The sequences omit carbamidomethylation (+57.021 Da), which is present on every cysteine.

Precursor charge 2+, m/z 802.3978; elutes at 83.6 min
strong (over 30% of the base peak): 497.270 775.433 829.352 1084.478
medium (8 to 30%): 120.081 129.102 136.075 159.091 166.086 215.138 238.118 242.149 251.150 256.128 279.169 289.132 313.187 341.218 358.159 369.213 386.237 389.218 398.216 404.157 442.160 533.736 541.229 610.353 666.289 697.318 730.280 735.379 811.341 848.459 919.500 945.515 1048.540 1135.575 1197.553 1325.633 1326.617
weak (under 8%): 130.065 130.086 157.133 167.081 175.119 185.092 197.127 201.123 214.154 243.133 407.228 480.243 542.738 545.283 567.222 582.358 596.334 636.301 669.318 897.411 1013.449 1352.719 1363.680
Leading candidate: CKDYYVPSALQLF - secure, 99%
PTMs: only the fixed ones
Formula: C75H110N16O21S
Calculated mass: 1602.7752 Da
Precursor error: +3.6 ppm
Cleavages seen: 10 of 12
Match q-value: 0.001
Measured neutral mass: 1602.781 Da
Specificity: one end was not made by the enzyme
Residues whose order the peaks leave open: C1-K2, P7-S8
Fragment assignments:
mz,ion
120.081,immonium F
136.075,immonium Y
166.086,y_1
167.081,internal PS-18
185.092,internal PS
197.127,internal VP
214.154,internal LQ-28
238.118,internal PSA-18
242.149,internal LQ
256.128,internal PSA
279.169,y_2
289.132,b_2
313.187,internal ALQ
369.213,internal PSAL
389.218,y_3-18
404.157,b_3
407.228,y_3
442.160,internal DYY
497.270,internal PSALQ
533.736,b_9-18^2+
541.229,internal DYYV
542.738,b_9^2+
567.222,b_4
610.353,internal PSALQL
730.280,b_5
775.433,y_7
811.341,b_6-18
829.352,b_6
1013.449,b_8
1084.478,b_9
1197.553,b_10
1325.633,b_11

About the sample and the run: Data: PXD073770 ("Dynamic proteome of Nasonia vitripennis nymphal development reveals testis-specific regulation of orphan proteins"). Sample organism: Nasonia vitripennis. enzyme=trypsin. Acquisition was done on Q Exactive HF.